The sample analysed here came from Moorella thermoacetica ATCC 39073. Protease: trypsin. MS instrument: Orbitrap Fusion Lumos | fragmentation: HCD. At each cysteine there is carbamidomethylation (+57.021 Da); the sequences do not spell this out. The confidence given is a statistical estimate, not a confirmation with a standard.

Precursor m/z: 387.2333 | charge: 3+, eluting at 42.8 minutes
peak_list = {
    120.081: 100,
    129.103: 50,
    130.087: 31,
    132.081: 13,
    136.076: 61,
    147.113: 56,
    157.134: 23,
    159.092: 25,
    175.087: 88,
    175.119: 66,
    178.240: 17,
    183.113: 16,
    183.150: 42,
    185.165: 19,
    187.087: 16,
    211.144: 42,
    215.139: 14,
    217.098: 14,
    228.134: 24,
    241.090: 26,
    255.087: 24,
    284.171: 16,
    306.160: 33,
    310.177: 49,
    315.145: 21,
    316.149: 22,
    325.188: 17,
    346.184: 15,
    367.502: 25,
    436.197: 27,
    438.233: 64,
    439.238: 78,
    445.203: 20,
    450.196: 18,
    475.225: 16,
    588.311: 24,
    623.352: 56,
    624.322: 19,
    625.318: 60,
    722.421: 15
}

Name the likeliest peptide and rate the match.
INPLVPELHK (99%)

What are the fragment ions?
147.113 y1; 284.171 y2; 623.352 y5; 722.421 y6; 228.134 b2; 325.188 b3; 129.103 y1-H2O; 130.087 y1-NH3

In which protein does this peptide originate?
Threonylcarbamoyl-AMP synthase (Moth_2395, Q2RFW2), residues 8 to 17; the same sequence is also encoded elsewhere (other genes: 1).

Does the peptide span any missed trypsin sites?
Zero missed sites.

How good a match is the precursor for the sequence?
Taking 387.2326 as the calculated m/z, the error equals +1.7 ppm.